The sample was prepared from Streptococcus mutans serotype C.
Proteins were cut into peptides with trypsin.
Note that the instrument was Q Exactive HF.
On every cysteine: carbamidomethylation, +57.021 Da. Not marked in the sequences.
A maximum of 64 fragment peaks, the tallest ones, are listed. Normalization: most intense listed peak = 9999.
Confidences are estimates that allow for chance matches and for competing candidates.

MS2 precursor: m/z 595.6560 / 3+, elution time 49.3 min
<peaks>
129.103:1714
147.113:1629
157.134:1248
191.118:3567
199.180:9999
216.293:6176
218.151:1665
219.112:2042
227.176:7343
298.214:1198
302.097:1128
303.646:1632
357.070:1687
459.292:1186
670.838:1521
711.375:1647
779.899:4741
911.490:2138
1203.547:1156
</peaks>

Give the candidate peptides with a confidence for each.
{"LLAFADDKTVHDQLAK": 0.99}

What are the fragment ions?
129.103 [y1-H2O] | 147.113 [y1] | 191.118 [internal AF-CO] | 199.180 [a2] | 218.151 [y2] | 219.112 [internal AF] | 227.176 [b2] | 298.214 [b3] | 302.097 [internal ADD] | 459.292 [y4] | 670.838 [y12^2] | 711.375 [y6] | 779.899 [y14^2] | 911.490 [y8]

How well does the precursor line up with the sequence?
theoretical_mz=595.6562; error=-0.4 ppm.

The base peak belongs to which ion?
mz=199.180; ion=a2; description=the first 2 residues (LL), charge 1+, minus CO

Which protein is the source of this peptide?
Alpha-1,4 glucan phosphorylase (glgP, A0AAX1K2T9), residues 450 to 465.

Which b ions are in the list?
b2 and b3.